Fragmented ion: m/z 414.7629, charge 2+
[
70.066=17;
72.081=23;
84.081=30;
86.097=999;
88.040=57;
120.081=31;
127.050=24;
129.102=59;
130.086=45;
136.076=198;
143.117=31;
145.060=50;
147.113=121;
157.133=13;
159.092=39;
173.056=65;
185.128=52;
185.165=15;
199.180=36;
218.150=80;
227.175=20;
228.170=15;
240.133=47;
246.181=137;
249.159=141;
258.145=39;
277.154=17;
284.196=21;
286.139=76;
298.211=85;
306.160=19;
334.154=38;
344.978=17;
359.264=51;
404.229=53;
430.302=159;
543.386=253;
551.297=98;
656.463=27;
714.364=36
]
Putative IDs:
* DGLLAIVK (confident, 99%)
Modified residues: none
Calculated monoisotopic mass: 827.5117 Da
Matched intensity: 73%
Backbone bonds with an ion: 6 of 7
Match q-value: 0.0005
Residues the ladder does not order: D1-G2
Fragment matches:
147.113 → y1
246.181 → y2
359.264 → y3
430.302 → y4
543.386 → y5
656.463 → y6
173.056 → b2
286.139 → b3
129.102 → y1-H2O
130.086 → y1-NH3
228.170 → y2-H2O
88.040 → a1
145.060 → a2
258.145 → a3
157.133 → internal LA-CO
185.128 → internal LA
199.180 → internal LL-CO
227.175 → internal LL
284.196 → internal GLL
298.211 → internal LLA
72.081 → V immonium
84.081 → K-NH3 immonium
86.097 → L/I immonium

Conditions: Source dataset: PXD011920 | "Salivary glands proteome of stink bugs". Conditions of this sample: material: salivary glands (mature females); extract: soluble protein, trypsin digest. Enzymatic digestion was performed using trypsin. Instrument of acquisition: Q Exactive Plus.